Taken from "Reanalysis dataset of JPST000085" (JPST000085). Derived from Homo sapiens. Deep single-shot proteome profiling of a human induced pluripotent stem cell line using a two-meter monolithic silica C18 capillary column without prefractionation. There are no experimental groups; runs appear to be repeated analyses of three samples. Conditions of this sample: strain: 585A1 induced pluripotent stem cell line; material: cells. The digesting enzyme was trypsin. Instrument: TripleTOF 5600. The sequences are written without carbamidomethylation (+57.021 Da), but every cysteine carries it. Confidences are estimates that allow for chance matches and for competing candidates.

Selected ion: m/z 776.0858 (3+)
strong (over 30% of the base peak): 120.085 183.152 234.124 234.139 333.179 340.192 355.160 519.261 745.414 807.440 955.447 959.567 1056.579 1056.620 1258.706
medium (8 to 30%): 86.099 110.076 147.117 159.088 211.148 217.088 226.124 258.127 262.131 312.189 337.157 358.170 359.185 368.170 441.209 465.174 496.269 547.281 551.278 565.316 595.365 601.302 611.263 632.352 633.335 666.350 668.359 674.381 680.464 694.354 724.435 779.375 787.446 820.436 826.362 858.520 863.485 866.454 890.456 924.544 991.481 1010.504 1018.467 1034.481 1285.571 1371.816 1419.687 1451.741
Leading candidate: NFPLEPQELTTPTLLLWGEK
Posterior probability: 0.99
PTMs: none | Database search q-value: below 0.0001 | Protein: Epoxide hydrolase 3 (EPHX3, Q9H6B9) | Taxon: Homo sapiens | Precursor neutral mass: 2325.236 Da
Ion assignments: 86.099 imm(L/I), 147.117 y1, 234.124 a2, 333.179 y3, 340.192 int. PLE, 519.261 y4, 601.302 b5, 632.352 y5, 745.414 y6, 858.520 y7, 863.485 y15(2+), 955.447 b8, 959.567 y8, 1056.620 y9, 1258.706 y11, 1371.816 y12, 1451.741 b13-17